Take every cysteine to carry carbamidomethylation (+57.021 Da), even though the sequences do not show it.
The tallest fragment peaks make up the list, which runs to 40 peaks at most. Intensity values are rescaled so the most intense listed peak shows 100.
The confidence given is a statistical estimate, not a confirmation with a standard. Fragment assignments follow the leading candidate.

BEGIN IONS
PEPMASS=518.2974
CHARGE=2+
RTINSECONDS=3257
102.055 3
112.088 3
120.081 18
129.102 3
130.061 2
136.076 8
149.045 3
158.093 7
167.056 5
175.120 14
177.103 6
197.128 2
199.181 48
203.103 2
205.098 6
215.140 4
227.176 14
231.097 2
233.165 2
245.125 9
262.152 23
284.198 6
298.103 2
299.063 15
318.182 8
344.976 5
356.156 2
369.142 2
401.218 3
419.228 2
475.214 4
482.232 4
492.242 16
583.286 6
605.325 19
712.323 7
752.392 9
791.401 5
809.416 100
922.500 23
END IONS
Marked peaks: Imm-E = 102.055, Imm-R-NH3 = 112.088, Imm-F = 120.081, y1-NH3 = 158.093, y1 = 175.120, int(GF-CO) = 177.103, int(LT-H2O) = 197.128, a2 = 199.181, int(TE-CO) = 203.103, int(GF) = 205.098, int(LT) = 215.140, b2 = 227.176, int(TE) = 231.097, y2-NH3 = 245.125, y2 = 262.152, b3 = 284.198, int(LGF) = 318.182, int(GFLT) = 419.228, y4-NH3 = 475.214, y4 = 492.242, y5 = 605.325, y6 = 752.392, y7-H2O = 791.401, y7 = 809.416, y8 = 922.500
Leading candidate: ILGFLTESR (0.99)
PTMs: none
Precursor error: +4.1 ppm
Backbone bonds with an ion: 7 of 8
Protein: Dipeptidase (HMPREF9195_01926, A0AA87NL07)

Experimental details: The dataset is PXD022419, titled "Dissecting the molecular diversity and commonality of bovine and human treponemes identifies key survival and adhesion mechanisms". Recorded for this sample: material: cell pellet. The peptides come from proteins digested with trypsin. The spectra were recorded on Q Exactive.